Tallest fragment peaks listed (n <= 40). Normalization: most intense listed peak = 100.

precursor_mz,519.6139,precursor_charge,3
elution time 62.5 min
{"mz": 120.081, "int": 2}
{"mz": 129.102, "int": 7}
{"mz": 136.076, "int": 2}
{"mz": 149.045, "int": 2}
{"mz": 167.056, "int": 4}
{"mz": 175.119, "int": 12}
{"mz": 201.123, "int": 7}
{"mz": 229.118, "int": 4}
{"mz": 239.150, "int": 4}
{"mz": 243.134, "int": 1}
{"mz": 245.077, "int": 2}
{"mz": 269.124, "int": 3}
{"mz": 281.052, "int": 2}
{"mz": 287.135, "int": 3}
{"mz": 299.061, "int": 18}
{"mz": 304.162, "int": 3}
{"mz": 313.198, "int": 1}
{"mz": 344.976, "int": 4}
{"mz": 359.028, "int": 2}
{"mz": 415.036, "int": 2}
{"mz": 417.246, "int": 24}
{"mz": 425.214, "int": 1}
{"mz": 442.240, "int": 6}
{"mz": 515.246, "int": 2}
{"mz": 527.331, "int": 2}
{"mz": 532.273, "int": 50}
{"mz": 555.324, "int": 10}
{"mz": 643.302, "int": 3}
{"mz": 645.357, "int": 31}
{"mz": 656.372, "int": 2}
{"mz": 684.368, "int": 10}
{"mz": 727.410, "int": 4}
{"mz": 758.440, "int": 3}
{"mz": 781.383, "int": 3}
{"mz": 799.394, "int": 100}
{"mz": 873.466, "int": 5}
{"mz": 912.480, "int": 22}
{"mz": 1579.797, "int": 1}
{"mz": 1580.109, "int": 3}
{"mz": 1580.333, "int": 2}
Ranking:
1. (+57.02)-VRELEDLLDLER | 75%
2. other | 25%
Neutral mass: 1555.820 Da
Peak identities: 129.102 (a(1)), 175.119 (y(1)), 201.123 (internal-DL-CO), 229.118 (internal-DL), 243.134 (internal-EL), 245.077 (internal-ED), 287.135 (y(2)-NH3), 304.162 (y(2)), 313.198 (b(2)), 417.246 (y(3)), 425.214 (b(3)-NH3), 442.240 (b(3)), 515.246 (y(4)-NH3), 527.331 (a(4)), 532.273 (y(4)), 555.324 (b(4)), 645.357 (y(5)), 656.372 (a(5)), 684.368 (b(5)), 758.440 (y(6)), 781.383 (b(6)-H2O), 799.394 (b(6)), 873.466 (y(7)), 912.480 (b(7))

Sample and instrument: organism=Schistosoma mansoni. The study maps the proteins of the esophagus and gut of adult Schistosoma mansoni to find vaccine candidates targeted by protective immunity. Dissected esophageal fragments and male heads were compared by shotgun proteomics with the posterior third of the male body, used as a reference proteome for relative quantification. Sample details: material: esophageal fragment; time: adult, 45 days after mouse infection. Enzyme: trypsin.